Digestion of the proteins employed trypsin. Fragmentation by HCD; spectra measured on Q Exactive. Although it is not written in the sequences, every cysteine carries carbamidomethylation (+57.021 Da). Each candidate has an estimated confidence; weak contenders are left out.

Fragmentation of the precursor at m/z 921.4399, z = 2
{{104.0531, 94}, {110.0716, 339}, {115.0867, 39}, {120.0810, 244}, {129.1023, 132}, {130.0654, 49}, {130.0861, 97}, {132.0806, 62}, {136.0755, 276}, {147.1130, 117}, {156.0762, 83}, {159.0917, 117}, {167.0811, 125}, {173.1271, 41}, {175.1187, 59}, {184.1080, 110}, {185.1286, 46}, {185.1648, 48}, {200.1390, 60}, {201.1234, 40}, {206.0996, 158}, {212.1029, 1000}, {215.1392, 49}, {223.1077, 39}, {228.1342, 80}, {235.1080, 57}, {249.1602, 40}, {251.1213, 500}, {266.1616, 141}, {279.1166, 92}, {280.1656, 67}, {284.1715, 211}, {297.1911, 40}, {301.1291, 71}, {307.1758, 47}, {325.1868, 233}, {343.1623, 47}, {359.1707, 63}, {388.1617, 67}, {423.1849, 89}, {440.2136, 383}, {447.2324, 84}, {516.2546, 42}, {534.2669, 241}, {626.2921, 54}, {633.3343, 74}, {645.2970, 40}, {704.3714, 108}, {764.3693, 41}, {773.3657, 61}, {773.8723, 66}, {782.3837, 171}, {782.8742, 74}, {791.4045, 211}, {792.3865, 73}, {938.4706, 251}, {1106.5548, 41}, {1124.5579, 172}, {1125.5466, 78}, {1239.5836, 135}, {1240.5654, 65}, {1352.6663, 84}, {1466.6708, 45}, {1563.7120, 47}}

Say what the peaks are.
147.1130  y_1
284.1715  y_2
447.2324  y_3
534.2669  y_4
633.3343  y_5
704.3714  y_6
791.4045  y_7
938.4706  y_8
1124.5579  y_9
1239.5836  y_10
1352.6663  y_11
782.3837  y_13^2+
279.1166  b_2
129.1023  y_1-H2O
130.0861  y_1-NH3
266.1616  y_2-H2O
516.2546  y_4-H2O
773.8723  y_13-NH3^2+
251.1213  a_2
184.1080  int. PN-CO
200.1390  int. NL-CO
212.1029  int. PN
228.1342  int. NL
235.1080  int. FS
301.1291  int. YH
325.1868  int. PNL
343.1623  int. NLD
359.1707  int. FPN
388.1617  int. SYH
440.2136  int. PNLD
626.2921  int. PNLDW
773.3657  int. PNLDWF
104.0531  imm M
110.0716  imm H
120.0810  imm F
136.0755  imm Y
159.0917  imm W

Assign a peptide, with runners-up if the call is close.
MFPNLDWFSAVSYHK
Estimated confidence: almost certain

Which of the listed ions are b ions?
b2.

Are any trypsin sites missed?
None.